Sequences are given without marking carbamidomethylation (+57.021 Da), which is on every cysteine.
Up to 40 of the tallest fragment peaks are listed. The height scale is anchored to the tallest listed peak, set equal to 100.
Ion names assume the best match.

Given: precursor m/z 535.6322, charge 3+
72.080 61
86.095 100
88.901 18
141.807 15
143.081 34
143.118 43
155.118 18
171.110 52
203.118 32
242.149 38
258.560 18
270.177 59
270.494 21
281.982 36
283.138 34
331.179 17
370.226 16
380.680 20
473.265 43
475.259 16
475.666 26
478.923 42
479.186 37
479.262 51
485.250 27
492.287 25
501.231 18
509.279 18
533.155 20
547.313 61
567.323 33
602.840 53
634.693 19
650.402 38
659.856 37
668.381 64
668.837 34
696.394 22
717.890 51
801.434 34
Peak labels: imm(V) at 72.08, imm(L/I) at 86.10, a2 at 143.12, b2 at 171.11, b3 at 270.18, MAK internal at 331.18, y4 at 509.28, y10^2+ at 567.32, y11^2+ at 602.84, y12-17^2+ at 659.86, y13^2+ at 717.89
Top hit: GLVMAKPGTIQPHQK (high, 90%)
Molecular formula: C71H121N21O19S
Monoisotopic mass: 1603.8868 Da
Precursor error: -7.5 ppm
Intensity explained: 37%
Backbone bonds with an ion: 5 of 14
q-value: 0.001

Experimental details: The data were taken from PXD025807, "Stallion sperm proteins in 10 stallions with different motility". Origin (species): Equus caballus. Sample details: material: spermatozoa; method: reversed-phase UHPLC, positive ESI, Q-TOF, auto MS/MS, label-free. Cleaved with trypsin. Fragmentation was done with CID.